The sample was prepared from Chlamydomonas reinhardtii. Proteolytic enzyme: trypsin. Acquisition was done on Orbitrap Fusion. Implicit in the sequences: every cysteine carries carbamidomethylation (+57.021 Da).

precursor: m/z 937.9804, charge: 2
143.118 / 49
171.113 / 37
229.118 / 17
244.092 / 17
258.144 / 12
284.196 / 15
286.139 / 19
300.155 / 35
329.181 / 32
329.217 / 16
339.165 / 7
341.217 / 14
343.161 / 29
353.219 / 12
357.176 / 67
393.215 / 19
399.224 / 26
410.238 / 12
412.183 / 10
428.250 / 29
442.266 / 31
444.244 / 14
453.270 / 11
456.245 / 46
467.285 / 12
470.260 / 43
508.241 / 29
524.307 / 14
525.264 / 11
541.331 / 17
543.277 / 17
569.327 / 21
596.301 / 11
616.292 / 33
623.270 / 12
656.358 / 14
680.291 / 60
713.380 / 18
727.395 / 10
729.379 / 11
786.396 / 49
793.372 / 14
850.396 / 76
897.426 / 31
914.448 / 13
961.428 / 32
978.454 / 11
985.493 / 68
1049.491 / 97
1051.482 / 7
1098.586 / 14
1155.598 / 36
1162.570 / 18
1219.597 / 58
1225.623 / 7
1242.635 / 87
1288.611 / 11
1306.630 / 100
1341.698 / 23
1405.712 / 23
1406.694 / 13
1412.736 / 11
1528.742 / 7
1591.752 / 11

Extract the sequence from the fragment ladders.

Neutral mass 1873.946 Da (precursor m/z 937.9804, 2+).

For the y series, read from the C-terminus and start from water plus a proton (19.018):
y(n) 393.215: +374.197 = unidentified residues
y(n) 508.241: +115.026 = D
y(n) 623.270: +115.029 = D
y(n) 680.291: +57.021 = G
y(n) 793.372: +113.081 = L/I
y(n) 850.396: +57.024 = G
y(n) 978.454: +128.058 = Q
y(n) 1049.491: +71.037 = A
y(n) 1162.570: +113.079 = L/I
y(n) 1219.597: +57.027 = G
y(n) 1306.630: +87.033 = S
y(n) 1405.712: +99.082 = V
Last y ion to whole peptide (MH+): 469.24 = unidentified residues

Starting from a proton (1.007), the b series reads from the N-terminus:
b2 171.113: +170.106 = maybe A + V, or G + L/I; order not shown
b3 284.196: +113.083 = L/I
b4 399.224: +115.028 = D
b5 470.260: +71.036 = A
b6 569.327: +99.067 = V
b7 656.358: +87.031 = S
b8 713.380: +57.022 = G

From these steps alone: [170.106 Da]LDAVSGLAQGLGDD[374.197 Da]. Read L as L or I.

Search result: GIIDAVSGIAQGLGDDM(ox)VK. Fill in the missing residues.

Gap 170.106 -> GI (170.106)
Gap 374.197 -> M(ox)VK (374.199)
Peptide mass: 1873.946 Da (calculated).

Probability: 0.99
Explained peaks: {"143.118": "a2", "171.113": "b2", "229.118": "internal ID", "258.144": "internal AVS", "284.196": "b3", "286.139": "internal DAV", "300.155": "internal IDA", "329.181": "internal SGIA", "329.217": "y3-CH4SO", "343.161": "internal GLGD", "393.215": "y3", "399.224": "b4", "442.266": "a5", "444.244": "y4-CH4SO", "470.260": "b5", "508.241": "y4", "541.331": "a6", "569.327": "b6", "616.292": "y6-CH4SO", "623.270": "y5", "656.358": "b7", "680.291": "y6", "713.380": "b8", "729.379": "y7-CH4SO", "786.396": "y8-CH4SO", "793.372": "y7", "850.396": "y8", "961.428": "y9-NH3", "978.454": "y9", "985.493": "y10-CH4SO", "1049.491": "y10", "1155.598": "y12-CH4SO", "1162.570": "y11", "1219.597": "y12", "1242.635": "y13-CH4SO", "1288.611": "y13-H2O", "1306.630": "y13", "1341.698": "y14-CH4SO", "1405.712": "y14", "1412.736": "y15-CH4SO", "1591.752": "y16"}